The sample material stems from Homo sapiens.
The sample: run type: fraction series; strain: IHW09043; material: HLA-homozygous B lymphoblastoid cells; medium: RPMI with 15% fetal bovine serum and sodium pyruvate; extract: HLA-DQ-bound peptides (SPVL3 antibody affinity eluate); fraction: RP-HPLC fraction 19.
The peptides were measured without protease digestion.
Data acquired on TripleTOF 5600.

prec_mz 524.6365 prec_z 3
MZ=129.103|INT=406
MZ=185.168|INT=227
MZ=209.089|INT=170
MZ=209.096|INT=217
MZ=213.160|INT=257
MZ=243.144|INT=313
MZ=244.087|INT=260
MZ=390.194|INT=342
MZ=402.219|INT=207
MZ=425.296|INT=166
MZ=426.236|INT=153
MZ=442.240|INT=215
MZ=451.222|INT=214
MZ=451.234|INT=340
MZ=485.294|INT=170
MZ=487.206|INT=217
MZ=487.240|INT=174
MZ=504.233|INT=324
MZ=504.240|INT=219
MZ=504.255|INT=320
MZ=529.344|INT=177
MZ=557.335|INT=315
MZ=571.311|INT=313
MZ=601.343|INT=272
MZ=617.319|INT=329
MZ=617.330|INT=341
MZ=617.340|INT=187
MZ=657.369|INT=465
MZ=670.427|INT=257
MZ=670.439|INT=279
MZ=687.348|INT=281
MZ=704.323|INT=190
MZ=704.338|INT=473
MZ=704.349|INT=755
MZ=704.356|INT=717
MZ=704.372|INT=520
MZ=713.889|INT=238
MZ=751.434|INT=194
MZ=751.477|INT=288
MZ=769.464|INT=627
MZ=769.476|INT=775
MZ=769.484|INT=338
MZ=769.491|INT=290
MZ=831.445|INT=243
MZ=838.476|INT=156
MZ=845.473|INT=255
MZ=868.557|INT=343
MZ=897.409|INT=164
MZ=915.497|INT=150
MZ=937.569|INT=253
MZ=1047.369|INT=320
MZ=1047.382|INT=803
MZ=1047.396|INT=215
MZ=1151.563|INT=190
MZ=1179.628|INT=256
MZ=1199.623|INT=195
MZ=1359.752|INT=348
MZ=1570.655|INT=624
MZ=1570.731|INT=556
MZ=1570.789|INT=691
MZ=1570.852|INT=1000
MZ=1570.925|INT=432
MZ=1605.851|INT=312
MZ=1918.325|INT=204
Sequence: IVIKESVVSINKQD
Match probability: 90%
Also possible: none
Theoretical neutral mass: 1570.8930 Da; Intensity explained: 19%; Bonds covered: 6 of 13; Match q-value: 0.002; Protein: Tyrosine-protein kinase JAK1 (JAK1, P23458); Residues: 375-388; Species: Homo sapiens; Observed mass: 1570.888 Da; Residues whose order the peaks leave open: I1-V2, I3-V7, K12-D14
Assigned peaks: 704.356 y6, 1359.752 y12, 868.557 b8, 390.194 y3, 617.330 y5, 769.484 b7, 751.477 b7-H2O, 213.160 b2, 937.569 b9-H2O, 185.168 a2, 504.240 y4, 487.206 y4-NH3, 402.219 y7++